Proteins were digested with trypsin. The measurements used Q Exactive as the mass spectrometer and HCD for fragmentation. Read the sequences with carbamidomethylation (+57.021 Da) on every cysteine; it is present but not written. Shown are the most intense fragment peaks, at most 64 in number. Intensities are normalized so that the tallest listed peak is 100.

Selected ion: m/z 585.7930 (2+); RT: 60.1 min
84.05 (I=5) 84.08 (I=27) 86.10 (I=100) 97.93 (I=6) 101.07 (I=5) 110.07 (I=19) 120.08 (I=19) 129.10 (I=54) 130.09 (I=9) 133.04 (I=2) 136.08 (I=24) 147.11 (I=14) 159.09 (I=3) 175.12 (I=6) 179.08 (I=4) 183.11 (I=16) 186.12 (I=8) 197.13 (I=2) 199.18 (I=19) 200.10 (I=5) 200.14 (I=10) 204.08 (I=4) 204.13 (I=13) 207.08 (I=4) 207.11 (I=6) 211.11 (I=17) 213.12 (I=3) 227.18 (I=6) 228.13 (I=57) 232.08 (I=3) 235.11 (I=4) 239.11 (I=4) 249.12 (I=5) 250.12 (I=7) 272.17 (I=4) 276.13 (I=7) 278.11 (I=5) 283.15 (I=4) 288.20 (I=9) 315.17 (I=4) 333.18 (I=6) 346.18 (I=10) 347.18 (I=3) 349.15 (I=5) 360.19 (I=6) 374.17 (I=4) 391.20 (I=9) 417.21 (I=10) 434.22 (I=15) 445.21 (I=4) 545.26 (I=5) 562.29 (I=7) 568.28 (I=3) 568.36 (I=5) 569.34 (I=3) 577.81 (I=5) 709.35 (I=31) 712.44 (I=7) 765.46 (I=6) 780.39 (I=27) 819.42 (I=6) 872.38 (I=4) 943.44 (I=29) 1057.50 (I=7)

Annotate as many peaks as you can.
147.11 [y1] | 204.13 [y2] | 333.18 [y3] | 434.22 [y4] | 562.29 [y5] | 709.35 [y6] | 780.39 [y7] | 943.44 [y8] | 1057.50 [y9] | 228.13 [b2] | 391.20 [b3] | 129.10 [y1-H2O] | 130.09 [y1-NH3] | 186.12 [y2-H2O] | 315.17 [y3-H2O] | 545.26 [y5-NH3] | 346.18 [y6-H2O++] | 211.11 [b2-NH3] | 374.17 [b3-NH3] | 445.21 [b4-NH3] | 200.14 [a2] | 207.11 [int YA-CO] | 235.11 [int YA] | 250.12 [int NY-CO] | 276.13 [int FQ] | 278.11 [int NY] | 349.15 [int NYA] | 84.05 [immonium E-H2O] | 84.08 [immonium K-NH3] | 86.10 [immonium L/I] | 101.07 [immonium Q] | 120.08 [immonium F] | 136.08 [immonium Y]

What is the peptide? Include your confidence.
LNYAFQTEGK
Confidence: confident

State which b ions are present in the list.
b2 and b3.

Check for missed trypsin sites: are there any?
Missed sites: 0.

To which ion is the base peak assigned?
The identity of the m/z 86.10 peak is immonium L/I: the immonium ion of leucine or isoleucine.

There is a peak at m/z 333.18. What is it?
The ion observed at m/z 333.18 is y3. It represents the last 3 residues (EGK), charge 1+.